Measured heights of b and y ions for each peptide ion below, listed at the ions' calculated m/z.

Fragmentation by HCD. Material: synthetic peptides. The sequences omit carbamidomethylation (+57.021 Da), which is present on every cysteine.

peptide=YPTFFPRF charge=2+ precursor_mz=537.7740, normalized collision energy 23
{456.242, 1000} [y7²⁺]|{814.425, 510} [y6]|{566.309, 280} [y4]|{713.377, 270} [y5]|{261.123, 200} [b2]|{419.240, 140} [y3]|{166.086, 120} [y1]|{911.477, 100} [y7]|
{362.171, 80} [b3]|{407.716, 60} [y6²⁺]|{509.239, 40} [b4]|{656.308, 40} [b5]|{909.462, 20} [b7]

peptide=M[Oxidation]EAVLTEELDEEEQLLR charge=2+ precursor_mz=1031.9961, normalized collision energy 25
{1032.492, 1000} [b9]|{1503.717, 890} [y12]|{1616.801, 840} [y13]|{447.191, 760} [b4]|{348.122, 630} [b3]|{277.085, 390} [b2]|{1273.627, 390} [y10]|{1402.670, 390} [y11]|
{560.275, 310} [b5]|{1144.584, 310} [y9]|{1715.870, 230} [y14]|{175.119, 200} [y1]|{916.473, 180} [y7]|{288.203, 160} [y2]|{787.431, 160} [y6]|{919.408, 160} [b8]|
{661.323, 120} [b6]|{401.287, 110} [y3]|{658.388, 100} [y5]|{529.346, 90} [y4]|{790.365, 90} [b7]|{1786.907, 80} [y15]|{1147.519, 60} [b10]|{858.439, 40} [y14²⁺]|
{1276.561, 30} [b11]|{1662.705, 30} [b14]|{1775.789, 30} [b15]|{1405.604, 20} [b12]

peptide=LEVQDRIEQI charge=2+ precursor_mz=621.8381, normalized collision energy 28
{243.134, 1000} [b2]|{1000.542, 540} [y8]|{983.516, 460} [b8]|{901.474, 360} [y7]|{773.415, 200} [y6]|{500.775, 160} [y8²⁺]|{260.160, 140} [y2]|{556.291, 140} [b9²⁺]|
{741.389, 140} [b6]|{1111.574, 140} [b9]|{854.473, 130} [b7]|{492.261, 120} [b8²⁺]|{342.202, 100} [b3]|{1129.585, 100} [y9]|{132.102, 80} [y1]|{371.198, 70} [b6²⁺]|
{658.388, 50} [y5]|{389.203, 40} [y3]|{427.740, 20} [b7²⁺]|{451.241, 20} [y7²⁺]|{470.261, 20} [b4]|{565.296, 10} [y9²⁺]

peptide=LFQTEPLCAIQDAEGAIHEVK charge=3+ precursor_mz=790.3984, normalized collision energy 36
{512.283, 1000} [y4]|{1068.532, 760} [y10]|{753.425, 720} [y7]|{261.160, 570} [b2]|{1196.591, 510} [y11]|{953.505, 500} [y9]|{882.468, 380} [y8]|{625.367, 350} [y5]|
{1309.675, 350} [y12]|{147.113, 330} [y1]|{1380.712, 290} [y13]|{246.181, 240} [y2]|{389.218, 220} [b3]|{375.224, 200} [y3]|{619.309, 190} [b5]|{875.943, 160} [y16²⁺]|
{770.875, 140} [y14²⁺]|{1540.742, 140} [y14]|{696.404, 100} [y6]|{313.187, 80} [y5²⁺]|{716.361, 80} [b6]|{1060.513, 80} [b9]|{827.417, 70} [y15²⁺]|{490.266, 60} [b4]|
{829.445, 60} [b7]|{598.799, 50} [y11²⁺]|{655.341, 50} [y12²⁺]

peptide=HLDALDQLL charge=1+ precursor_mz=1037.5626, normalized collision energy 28
{906.468, 1000} [b8]|{793.384, 830} [b7]|{665.325, 750} [b6]|{550.298, 490} [b5]|{437.214, 400} [b4]|{251.150, 280} [b2]|{366.177, 220} [b3]|{787.420, 40} [y7]|
{900.504, 40} [y8]|{373.245, 20} [y3]|{488.271, 20} [y4]|{672.393, 20} [y6]

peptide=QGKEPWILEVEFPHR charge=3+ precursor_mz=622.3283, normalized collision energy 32
{685.342, 1000} [y5]|{913.453, 980} [y7]|{784.410, 900} [y6]|{556.299, 780} [y4]|{1026.537, 730} [y8]|{409.231, 660} [y3]|{726.357, 270} [b6]|{175.119, 260} [y1]|
{839.441, 260} [b7]|{840.449, 150} [y13²⁺]|{420.224, 130} [b7²⁺]|{205.119, 110} [y3²⁺]|{541.287, 110} [b9²⁺]|{392.709, 100} [y6²⁺]|{476.766, 100} [b8²⁺]|{278.653, 70} [y4²⁺]|
{513.772, 70} [y8²⁺]|{1081.568, 60} [b9]|{1139.621, 60} [y9]|{312.178, 40} [y2]|{363.682, 40} [b6²⁺]|{314.182, 20} [b3]|{590.822, 20} [b10²⁺]

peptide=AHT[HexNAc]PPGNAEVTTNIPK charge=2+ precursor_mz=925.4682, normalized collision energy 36
{209.103, 1000} [b2]|{244.166, 860} [y2]|{669.357, 530} [y13²⁺]|{1337.706, 510} [y13]|{1240.653, 200} [y12]|{620.830, 110} [y12²⁺]|{673.388, 70} [y6]|{1143.600, 60} [y11]|
{147.113, 40} [y1]|{901.499, 40} [y8]|{357.250, 20} [y3]|{572.340, 20} [y5]|{972.536, 20} [y9]

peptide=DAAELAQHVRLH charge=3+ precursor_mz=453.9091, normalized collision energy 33
{187.071, 1000} [b2]|{156.077, 780} [y1]|{587.328, 670} [y10²⁺]|{487.288, 580} [y8²⁺]|{430.746, 510} [y7²⁺]|{661.389, 380} [y5]|{551.809, 360} [y9²⁺]|{524.330, 350} [y4]|
{425.262, 290} [y3]|{331.198, 260} [y5²⁺]|{258.108, 170} [b3]|{789.448, 160} [y6]|{860.485, 160} [y7]|{269.161, 110} [y2]|{395.228, 100} [y6²⁺]|{387.151, 40} [b4]|
{973.569, 40} [y8]|{262.669, 30} [y4²⁺]|{622.847, 20} [y11²⁺]

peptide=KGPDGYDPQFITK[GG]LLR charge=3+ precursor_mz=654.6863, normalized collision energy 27
{733.315, 1000} [b7]|{744.473, 980} [y5]|{958.427, 630} [b9]|{857.557, 550} [y6]|{615.372, 540} [y9²⁺]|{1004.625, 520} [y7]|{1105.495, 340} [b10]|{643.425, 250} [y4]|
{553.251, 200} [b10²⁺]|{479.717, 190} [b9²⁺]|{429.282, 180} [y6²⁺]|{175.119, 170} [y1]|{401.287, 140} [y3]|{288.203, 130} [y2]|{372.740, 120} [y5²⁺]|{502.816, 120} [y7²⁺]|
{415.688, 80} [b8²⁺]|{1218.579, 80} [b11]|{618.288, 70} [b6]|{660.317, 70} [b12²⁺]|{830.368, 60} [b8]|{917.478, 60} [y15²⁺]|{609.793, 50} [b11²⁺]|{782.928, 50} [y12²⁺]|
{894.470, 50} [b15²⁺]|{398.203, 40} [b4]|{781.386, 40} [b13²⁺]|{367.161, 30} [b7²⁺]|{837.928, 30} [b14²⁺]|{1319.627, 30} [b12]|{672.885, 20} [y10²⁺]|{1132.684, 20} [y8]